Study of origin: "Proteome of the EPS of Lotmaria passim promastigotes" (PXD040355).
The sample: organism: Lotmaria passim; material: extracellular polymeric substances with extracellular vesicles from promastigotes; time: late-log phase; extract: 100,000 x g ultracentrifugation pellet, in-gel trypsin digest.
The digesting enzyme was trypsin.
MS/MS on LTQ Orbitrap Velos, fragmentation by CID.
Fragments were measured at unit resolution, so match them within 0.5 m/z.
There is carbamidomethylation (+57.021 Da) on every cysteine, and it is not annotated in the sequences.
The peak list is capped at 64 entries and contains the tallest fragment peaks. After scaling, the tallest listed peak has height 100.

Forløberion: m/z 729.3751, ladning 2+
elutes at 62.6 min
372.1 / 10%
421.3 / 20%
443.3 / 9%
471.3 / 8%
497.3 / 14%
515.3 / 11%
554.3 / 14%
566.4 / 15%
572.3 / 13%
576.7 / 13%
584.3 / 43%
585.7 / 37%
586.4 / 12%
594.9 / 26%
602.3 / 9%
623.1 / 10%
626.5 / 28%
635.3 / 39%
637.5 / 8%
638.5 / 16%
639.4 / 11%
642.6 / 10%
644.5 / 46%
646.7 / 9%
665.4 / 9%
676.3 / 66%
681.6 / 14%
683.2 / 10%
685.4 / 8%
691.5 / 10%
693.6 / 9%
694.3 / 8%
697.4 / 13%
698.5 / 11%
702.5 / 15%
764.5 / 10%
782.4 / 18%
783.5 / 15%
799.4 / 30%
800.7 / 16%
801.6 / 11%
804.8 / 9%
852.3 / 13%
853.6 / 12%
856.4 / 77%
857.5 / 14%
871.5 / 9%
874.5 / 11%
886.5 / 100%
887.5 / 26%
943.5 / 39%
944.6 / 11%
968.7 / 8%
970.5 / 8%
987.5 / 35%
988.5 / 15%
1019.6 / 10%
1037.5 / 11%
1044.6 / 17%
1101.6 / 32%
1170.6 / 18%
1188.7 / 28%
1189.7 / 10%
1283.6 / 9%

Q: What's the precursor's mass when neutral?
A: 1456.736 Da, the result of (m/z minus 1.00728) times 2.

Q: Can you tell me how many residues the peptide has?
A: Residues: 14.

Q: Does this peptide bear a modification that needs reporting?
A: None to report.

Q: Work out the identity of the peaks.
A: 421.3 [y3] | 497.3 [b6-H2O] | 515.3 [b6] | 566.4 [y4-H2O] | 584.3 [y4] | 594.9 [y11++] | 602.3 [b7] | 635.3 [y12-H2O++] | 644.5 [y12++] | 782.4 [y6-NH3] | 799.4 [y6] | 856.4 [y7] | 857.5 [y7 13C] | 874.5 [b10] | 943.5 [y8] | 944.6 [y8 13C] | 1019.6 [b11-H2O] | 1037.5 [b11] | 1044.6 [y9] | 1101.6 [y10] | 1170.6 [y11-H2O] | 1188.7 [y11] | 1189.7 [y11 13C] | 1283.6 [b13]

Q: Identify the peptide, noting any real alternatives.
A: GIVSGTSGSQYFVR
Chance of being right: 0.99